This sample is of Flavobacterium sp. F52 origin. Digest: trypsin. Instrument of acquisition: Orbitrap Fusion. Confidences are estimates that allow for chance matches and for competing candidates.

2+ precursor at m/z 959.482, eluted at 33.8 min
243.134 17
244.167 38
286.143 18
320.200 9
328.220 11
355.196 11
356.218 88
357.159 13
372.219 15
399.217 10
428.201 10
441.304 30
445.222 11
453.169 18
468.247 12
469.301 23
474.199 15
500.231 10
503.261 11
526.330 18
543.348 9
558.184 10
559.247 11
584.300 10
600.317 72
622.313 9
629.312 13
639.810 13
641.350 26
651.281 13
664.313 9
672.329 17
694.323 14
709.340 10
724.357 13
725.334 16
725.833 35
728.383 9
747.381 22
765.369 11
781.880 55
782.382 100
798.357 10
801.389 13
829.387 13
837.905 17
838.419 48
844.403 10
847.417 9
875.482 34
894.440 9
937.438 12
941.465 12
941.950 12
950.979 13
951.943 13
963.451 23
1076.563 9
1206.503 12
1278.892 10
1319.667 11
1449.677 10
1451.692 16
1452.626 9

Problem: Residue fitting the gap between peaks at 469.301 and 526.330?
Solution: The spacing comes out at 57.029. That corresponds to glycine (G), residue mass 57.021.

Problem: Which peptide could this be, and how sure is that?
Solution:
- LEILGDSDAEKFPMQPK [99%]

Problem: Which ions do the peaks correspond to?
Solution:
243.134 → b2
244.167 → y2
328.220 → a3
355.196 → y3-NH3
356.218 → b3
357.159 → int(PMQ)
372.219 → y3
441.304 → a4
469.301 → b4
503.261 → y4
526.330 → b5
600.317 → y5
641.350 → b6
725.334 → y13++
728.383 → b7
747.381 → y6
765.369 → b14-NH3++
781.880 → y14++
782.382 → y14++ 13C
829.387 → b15-NH3++
837.905 → b15++
838.419 → y15++
875.482 → y7
894.440 → y16-NH3++
950.979 → parent-NH3++
1449.677 → y13

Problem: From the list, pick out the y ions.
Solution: y2, y3, y4, y5, y6, y7, y13, y14 and y15.

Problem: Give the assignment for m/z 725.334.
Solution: The peak at m/z 725.334 is assigned to y13++, which represents the last 13 residues (GDSDAEKFPMQPK), charge 2+.

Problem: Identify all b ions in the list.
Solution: b2, b3, b4, b5, b6, b7 and b15.

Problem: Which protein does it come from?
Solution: Asparagine--tRNA ligase (asnS, A0AAC9GI79, Flavobacterium anhuiense), residues 91 to 107.